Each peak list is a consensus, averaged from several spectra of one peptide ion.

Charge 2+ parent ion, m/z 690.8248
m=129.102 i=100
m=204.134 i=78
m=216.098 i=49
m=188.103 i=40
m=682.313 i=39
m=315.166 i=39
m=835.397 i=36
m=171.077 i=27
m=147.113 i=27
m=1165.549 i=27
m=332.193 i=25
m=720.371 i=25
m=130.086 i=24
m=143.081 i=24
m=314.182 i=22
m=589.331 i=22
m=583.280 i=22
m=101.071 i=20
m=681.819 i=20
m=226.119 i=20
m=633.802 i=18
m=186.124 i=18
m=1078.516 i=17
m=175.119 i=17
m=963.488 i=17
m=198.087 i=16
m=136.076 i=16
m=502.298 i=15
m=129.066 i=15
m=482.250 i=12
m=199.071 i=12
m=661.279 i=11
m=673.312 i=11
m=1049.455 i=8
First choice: NTSDKDMSGLQGK
P(correct): 99%
Mods: none
Intensity explained: 85%
Cleavages seen: 11 of 12
Taxon: Escherichia coli
Order not fixed by the main ion series: G9-L10
Interpreted peaks:
ion	m/z
y1-H2O	129.10
y2	204.13
b2	216.10
a2	188.10
precursor-NH3++	682.31
y3-NH3	315.17
y8	835.40
y1	147.11
y11	1165.55
y3	332.19
y7	720.37
y1-NH3	130.09
y3-H2O	314.18
y6	589.33
y11++	583.28
immonium Q	101.07
precursor-H2O++	681.82
y12++	633.80
y2-H2O	186.12
y10	1078.52
y9	963.49
b2-H2O	198.09
y5	502.30
y9++	482.25
b2-NH3	199.07
b6	661.28
b10	1049.46

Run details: The origin of the sample is Escherichia coli. The data were collected using HCD fragmentation.